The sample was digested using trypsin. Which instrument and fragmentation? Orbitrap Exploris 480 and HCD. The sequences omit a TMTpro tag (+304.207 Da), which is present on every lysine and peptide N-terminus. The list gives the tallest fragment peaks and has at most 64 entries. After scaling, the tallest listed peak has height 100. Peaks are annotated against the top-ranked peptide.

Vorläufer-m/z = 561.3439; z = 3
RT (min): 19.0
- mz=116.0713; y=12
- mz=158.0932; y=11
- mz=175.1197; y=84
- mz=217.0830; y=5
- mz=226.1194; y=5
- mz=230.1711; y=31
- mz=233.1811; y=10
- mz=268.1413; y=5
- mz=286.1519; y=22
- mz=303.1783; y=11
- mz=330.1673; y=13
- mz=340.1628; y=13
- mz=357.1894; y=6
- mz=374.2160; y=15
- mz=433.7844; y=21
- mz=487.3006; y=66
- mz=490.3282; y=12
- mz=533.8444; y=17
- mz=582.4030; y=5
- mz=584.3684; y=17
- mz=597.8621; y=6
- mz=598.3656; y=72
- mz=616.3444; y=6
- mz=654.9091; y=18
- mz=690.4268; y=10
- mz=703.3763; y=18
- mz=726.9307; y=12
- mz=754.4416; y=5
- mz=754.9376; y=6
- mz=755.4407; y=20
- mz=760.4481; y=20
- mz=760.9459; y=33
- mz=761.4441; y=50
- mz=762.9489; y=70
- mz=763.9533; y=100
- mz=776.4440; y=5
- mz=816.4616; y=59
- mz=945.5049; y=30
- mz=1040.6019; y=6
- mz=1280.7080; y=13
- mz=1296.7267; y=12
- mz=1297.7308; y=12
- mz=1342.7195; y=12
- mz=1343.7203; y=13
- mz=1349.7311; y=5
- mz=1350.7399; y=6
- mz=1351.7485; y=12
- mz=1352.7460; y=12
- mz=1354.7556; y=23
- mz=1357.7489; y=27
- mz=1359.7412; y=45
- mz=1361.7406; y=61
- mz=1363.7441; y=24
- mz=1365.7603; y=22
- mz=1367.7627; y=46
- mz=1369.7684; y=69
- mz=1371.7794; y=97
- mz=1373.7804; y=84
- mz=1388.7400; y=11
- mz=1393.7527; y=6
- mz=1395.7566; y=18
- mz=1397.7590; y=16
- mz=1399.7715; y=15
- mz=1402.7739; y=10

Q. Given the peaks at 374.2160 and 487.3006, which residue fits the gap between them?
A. The residue matching the gap of 113.0846 is leucine or isoleucine (L/I), residue mass 113.0841.

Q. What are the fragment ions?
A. 175.1197 = y1; 303.1783 = y2; 374.2160 = y3; 487.3006 = y4; 616.3444 = y5; 703.3763 = y6; 816.4616 = y7; 945.5049 = y8; 433.7844 = b2^2; 490.3282 = b3^2; 533.8444 = b4^2; 598.3656 = b5^2; 654.9091 = b6^2; 690.4268 = b7^2; 158.0932 = y1-NH3; 286.1519 = y2-NH3; 357.1894 = y3-NH3; 330.1673 = internal-ELS

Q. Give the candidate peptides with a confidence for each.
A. KELSEIAQR, probability 99%

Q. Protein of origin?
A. Fructose-bisphosphate aldolase B (Aldob, Q91Y97), residues 14 to 22.

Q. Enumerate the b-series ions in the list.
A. b2, b3, b4, b5, b6 and b7.

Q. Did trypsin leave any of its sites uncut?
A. The missed-cleavage count is 1, with no cut after K1.